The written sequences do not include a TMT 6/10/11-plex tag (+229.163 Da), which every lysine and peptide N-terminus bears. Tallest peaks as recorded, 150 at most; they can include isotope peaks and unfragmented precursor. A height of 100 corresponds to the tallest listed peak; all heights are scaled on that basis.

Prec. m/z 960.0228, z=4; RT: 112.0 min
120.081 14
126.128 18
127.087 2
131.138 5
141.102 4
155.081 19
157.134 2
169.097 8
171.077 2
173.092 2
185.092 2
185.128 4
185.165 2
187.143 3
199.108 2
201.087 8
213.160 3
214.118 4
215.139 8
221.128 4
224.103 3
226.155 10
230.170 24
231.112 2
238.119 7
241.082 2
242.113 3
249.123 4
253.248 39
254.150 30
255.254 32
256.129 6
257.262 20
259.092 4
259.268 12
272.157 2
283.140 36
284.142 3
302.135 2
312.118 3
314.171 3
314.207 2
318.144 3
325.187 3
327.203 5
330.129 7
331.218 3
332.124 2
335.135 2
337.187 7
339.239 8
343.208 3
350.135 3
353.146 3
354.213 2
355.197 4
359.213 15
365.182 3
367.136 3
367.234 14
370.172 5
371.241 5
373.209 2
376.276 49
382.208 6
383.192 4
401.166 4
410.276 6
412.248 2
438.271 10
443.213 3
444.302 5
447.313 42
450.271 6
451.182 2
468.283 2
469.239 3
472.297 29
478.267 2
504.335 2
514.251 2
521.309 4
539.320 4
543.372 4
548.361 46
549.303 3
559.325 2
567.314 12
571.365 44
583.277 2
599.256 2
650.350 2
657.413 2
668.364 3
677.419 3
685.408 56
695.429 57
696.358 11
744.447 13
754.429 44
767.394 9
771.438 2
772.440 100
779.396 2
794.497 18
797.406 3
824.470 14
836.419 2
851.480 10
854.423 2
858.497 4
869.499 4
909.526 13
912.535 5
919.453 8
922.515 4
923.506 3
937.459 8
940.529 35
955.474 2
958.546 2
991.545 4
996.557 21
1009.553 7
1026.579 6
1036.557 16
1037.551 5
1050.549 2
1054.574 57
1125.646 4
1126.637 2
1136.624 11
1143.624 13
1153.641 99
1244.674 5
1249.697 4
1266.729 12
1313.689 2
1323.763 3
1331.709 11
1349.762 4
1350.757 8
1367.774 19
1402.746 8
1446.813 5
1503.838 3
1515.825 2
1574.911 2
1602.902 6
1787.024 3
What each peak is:
| m/z | ion |
|---|---|
| 376.28 | y1 +K |
| 447.31 | y2 +A |
| 548.36 | y3 +T |
| 695.43 | y4 +F |
| 794.50 | y5 +V |
| 909.53 | y6 +D |
| 996.56 | y7 +S |
| 1143.62 | y8 +F |
| 1244.67 | y9 +T |
| 1331.71 | y10 +S |
| 1402.75 | y11 +A |
| 1515.83 | y12 +I |
| 359.21 | b1 +E |
| 472.30 | b2 +L |
| 571.37 | b3 +V |
| 685.41 | b4 +N |
| 772.44 | b5 +S |
| 869.50 | b6 +P |
| 940.53 | b7 +A |
| 1054.57 | b8 +N |
| 1153.64 | b9 +V |
| 1266.73 | b10 +L |
| 1367.77 | b11 +T |
| 677.42 | y4-H2O |
| 1313.69 | y10-H2O |
| 754.43 | b5-H2O |
| 851.48 | b6-H2O |
| 922.52 | b7-H2O |
| 923.51 | b7-NH3 |
| 1036.56 | b8-H2O |
| 1136.62 | b9-NH3 |
| 1249.70 | b10-NH3 |
| 1349.76 | b11-H2O |
| 1350.76 | b11-NH3 |
| 1446.81 | b12-H2O |
| 1503.84 | b13-H2O |
| 1602.90 | b14-H2O |
| 1787.02 | b16-H2O |
| 331.22 | a1 |
| 444.30 | a2 |
| 543.37 | a3 |
| 657.41 | a4 |
| 744.45 | a5 |
| 912.54 | a7 |
| 1026.58 | a8 |
| 1125.65 | a9 |
| 127.09 | int PG-CO |
| 141.10 | int PA-CO |
| 155.08 | int PG |
| 157.13 | int LA-CO |
| 169.10 | int PA |
| 173.09 | int TA |
| 185.09 | int SP |
| 185.13 | int LA |
| 185.17 | int LV-CO |
| 187.14 | int LT-CO |
| 199.11 | int TP |
| 201.09 | int AE |
| 213.16 | int LV |
| 214.12 | int VN |
| 215.14 | int LT |
| 221.13 | int TF-CO |
| 231.11 | int TF-H2O |
| 238.12 | int SPA-H2O |
| 241.08 | int EE-H2O |
| 249.12 | int TF |
| 254.15 | int PGV |
| 256.13 | int SPA |
| 259.09 | int EE |
| 283.14 | int PAN |
| 302.14 | int SDV |
| 312.12 | int AEE-H2O |
| 314.17 | int LAE |
| 314.21 | int VLT |
| 327.20 | int LVN |
| 330.13 | int AEE |
| 332.12 | int FSD-H2O |
| 350.14 | int FSD |
| 355.20 | int TPGV |
| 367.23 | int PGVL |
| 370.17 | int NSPA |
| 373.21 | int ASTI |
| 382.21 | int PANV |
| 401.17 | int AEEA |
| 438.27 | int PGVLA |
| 443.21 | int LAEE |
| 451.18 | int TFSD |
| 567.31 | int PGVLAE |
| 120.08 | Imm-F |
| 230.17 | cleaved tag |
| 126.13 | tag reporter |
| 131.14 | tag reporter |
| 284.14 | int PAN isotope |
First choice: ELVNSPANVLTPGVLAEEASTIASTFSDVFTAK
Certainty: almost certain
PTMs: only the fixed ones
Molecular formula: C166[13C]8H280N38[15N]2O56
Calculated mass: 3836.0501 Da
Intensity explained: 80%
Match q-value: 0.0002
Protein match: Leucine aminopeptidase 1 (KIW84_010593, A0A9D4YLM9)
Residues: 259-291
Organism: Pisum sativum
Residues whose order the peaks leave open: P12-T21

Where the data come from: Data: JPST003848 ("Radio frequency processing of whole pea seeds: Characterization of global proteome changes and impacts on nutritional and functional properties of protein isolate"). The sample analysed here came from Lathyrus oleraceus subsp. oleraceus. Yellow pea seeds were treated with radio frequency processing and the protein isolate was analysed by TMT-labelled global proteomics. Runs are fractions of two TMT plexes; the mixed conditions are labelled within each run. Sample details: material: seed protein isolate. The digesting enzyme was trypsin. Acquisition was done on Q Exactive.